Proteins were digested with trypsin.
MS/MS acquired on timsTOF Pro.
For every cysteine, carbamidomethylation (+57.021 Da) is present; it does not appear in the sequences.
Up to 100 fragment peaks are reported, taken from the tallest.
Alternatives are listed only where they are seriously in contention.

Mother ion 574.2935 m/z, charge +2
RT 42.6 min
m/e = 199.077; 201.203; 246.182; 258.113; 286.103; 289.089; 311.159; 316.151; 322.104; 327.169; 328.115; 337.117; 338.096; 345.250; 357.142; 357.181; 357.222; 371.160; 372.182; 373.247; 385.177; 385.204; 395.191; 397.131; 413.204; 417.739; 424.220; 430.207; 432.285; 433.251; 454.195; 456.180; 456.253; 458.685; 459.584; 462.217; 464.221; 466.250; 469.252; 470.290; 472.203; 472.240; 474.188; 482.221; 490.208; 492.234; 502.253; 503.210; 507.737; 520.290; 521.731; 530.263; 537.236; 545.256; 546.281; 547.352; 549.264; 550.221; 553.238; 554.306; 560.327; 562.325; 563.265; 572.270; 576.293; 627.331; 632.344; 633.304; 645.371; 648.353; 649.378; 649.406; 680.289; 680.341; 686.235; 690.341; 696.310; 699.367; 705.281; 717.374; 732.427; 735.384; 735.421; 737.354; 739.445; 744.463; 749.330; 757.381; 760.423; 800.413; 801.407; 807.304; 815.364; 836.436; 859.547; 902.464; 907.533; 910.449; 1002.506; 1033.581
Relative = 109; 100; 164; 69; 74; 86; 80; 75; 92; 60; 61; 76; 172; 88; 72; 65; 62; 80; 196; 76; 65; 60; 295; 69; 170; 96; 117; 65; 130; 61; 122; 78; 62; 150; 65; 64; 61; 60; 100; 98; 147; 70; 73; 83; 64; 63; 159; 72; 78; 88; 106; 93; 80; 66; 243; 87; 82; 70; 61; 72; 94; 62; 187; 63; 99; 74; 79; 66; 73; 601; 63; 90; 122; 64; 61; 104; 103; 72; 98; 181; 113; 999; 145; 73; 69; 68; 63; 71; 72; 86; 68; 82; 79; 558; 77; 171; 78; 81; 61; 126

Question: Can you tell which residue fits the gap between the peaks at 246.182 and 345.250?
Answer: The observed gap, 99.068, agrees with the residue mass of valine (V), 99.068.

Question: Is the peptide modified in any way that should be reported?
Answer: Yes. Modification entry: cyclisation to pyroglutamate on the N-terminus.

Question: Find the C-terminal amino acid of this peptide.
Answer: Lysine [K].

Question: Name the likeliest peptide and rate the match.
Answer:
- [-17.0265]-QSLTSSESVVK [0.98]

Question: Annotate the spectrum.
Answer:
246.18  y2
316.15  internal-ESV
345.25  y3
395.19  b4-H2O
413.20  b4
432.29  y4
482.22  b5-H2O
648.35  y6
717.37  y7-H2O
735.38  y7
836.44  y8

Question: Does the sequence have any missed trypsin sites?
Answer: Missed sites: 0.